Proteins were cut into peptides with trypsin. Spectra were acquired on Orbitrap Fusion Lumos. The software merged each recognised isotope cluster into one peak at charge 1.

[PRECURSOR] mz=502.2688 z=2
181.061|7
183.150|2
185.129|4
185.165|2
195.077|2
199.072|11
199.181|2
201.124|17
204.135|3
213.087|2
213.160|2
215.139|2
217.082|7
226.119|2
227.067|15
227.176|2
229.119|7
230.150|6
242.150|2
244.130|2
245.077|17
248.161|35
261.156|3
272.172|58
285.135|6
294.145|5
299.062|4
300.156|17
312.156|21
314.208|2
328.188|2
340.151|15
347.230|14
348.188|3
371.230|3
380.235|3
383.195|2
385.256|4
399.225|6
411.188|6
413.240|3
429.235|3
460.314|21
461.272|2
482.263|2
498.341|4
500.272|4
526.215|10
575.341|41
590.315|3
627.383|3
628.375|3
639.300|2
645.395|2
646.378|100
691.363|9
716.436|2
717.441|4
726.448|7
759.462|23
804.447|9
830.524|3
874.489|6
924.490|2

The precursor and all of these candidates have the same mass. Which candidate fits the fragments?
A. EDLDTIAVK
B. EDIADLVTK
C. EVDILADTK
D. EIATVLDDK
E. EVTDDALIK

Best fit: B
A count of matched b and y ions gives 5 for A, 9 for B, 3 for C, 2 for D and 2 for E.

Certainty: 99%
Peak assignments: 185.13 = int(IA), 185.17 = int(LV-28), 201.12 = int(VT), 213.16 = int(LV), 217.08 = a2, 227.07 = b2-18, 229.12 = int(DI), 230.15 = y2-18, 245.08 = b2, 248.16 = y2, 300.16 = int(DIA), 314.21 = int(LVT), 328.19 = int(DLV), 340.15 = b3-18, 347.23 = y3, 371.23 = y7-18^2, 380.24 = y7^2, 399.23 = int(ADLV), 411.19 = b4-18, 413.24 = int(IADL), 429.24 = y8-17^2, 460.31 = y4, 526.22 = b5-18, 575.34 = y5, 639.30 = b6-18, 646.38 = y6, 759.46 = y7, 874.49 = y8